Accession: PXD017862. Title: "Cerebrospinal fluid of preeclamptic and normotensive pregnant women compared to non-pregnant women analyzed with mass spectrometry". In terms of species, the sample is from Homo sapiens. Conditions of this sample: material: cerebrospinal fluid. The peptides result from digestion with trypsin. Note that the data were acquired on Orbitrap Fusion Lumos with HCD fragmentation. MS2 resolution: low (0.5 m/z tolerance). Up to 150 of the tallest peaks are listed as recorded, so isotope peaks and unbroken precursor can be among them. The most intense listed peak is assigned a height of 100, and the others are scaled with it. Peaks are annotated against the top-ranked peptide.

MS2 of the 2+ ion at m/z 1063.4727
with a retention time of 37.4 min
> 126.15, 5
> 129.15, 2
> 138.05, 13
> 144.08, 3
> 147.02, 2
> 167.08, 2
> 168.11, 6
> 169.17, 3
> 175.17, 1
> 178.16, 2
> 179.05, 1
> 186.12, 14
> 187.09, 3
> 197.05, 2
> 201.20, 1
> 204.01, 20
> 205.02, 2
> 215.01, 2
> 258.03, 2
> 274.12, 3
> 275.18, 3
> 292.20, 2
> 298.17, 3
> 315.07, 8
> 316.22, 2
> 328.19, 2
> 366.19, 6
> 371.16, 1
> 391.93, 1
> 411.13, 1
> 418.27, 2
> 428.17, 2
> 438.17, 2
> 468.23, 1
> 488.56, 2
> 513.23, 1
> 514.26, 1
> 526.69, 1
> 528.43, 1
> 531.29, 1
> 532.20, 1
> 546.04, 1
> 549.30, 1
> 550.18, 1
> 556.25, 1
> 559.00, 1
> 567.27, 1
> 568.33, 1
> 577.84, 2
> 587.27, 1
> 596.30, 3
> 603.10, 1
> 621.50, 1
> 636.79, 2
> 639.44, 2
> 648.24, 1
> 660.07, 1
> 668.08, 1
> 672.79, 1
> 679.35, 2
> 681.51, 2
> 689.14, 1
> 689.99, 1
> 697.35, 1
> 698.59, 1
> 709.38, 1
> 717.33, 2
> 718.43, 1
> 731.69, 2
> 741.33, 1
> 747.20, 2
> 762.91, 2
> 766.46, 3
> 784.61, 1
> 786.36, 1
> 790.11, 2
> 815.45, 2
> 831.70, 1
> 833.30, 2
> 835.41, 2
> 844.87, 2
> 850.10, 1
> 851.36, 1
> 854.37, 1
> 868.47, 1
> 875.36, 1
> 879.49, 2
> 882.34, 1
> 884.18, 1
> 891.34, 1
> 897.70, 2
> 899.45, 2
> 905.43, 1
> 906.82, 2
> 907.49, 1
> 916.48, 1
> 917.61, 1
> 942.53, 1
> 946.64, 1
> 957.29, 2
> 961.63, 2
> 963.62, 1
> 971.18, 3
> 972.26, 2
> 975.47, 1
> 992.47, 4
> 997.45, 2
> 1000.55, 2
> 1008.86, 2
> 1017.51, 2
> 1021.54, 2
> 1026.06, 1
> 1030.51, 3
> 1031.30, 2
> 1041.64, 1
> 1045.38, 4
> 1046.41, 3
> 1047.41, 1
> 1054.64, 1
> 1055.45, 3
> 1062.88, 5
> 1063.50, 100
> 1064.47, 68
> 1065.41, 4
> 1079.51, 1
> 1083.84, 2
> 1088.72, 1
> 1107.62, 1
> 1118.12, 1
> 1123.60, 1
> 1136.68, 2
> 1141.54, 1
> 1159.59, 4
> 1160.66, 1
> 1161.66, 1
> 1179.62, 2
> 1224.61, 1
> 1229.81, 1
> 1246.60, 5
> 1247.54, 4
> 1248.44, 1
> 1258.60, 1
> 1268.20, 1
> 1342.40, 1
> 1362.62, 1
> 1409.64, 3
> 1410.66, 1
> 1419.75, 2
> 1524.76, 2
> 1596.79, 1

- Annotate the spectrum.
  147.02 = y1, 275.18 = y2, 438.17 = y3, 567.27 = y4, 815.45 = y6, 916.48 = y7, 1030.51 = y8, 1159.59 = y9, 1246.60 = y10, 1409.64 = y11, 1524.76 = y12, 762.91 = y12(2+), 971.18 = y16(2+), 186.12 = b2, 315.07 = b3, 428.17 = b4, 531.29 = b5, 717.33 = b7, 129.15 = y1-18, 549.30 = y4-18, 899.45 = y7-17, 1141.54 = y9-18, 168.11 = b2-18, 298.17 = b3-17, 411.13 = b4-17, 513.23 = b5-18, 718.43 = b7 13C, 1160.66 = y9 13C, 1247.54 = y10 13C, 1410.66 = y11 13C

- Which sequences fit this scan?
  1. GQELCADYSENTFTEYKK | 0.99

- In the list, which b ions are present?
  b2, b3, b4, b5 and b7.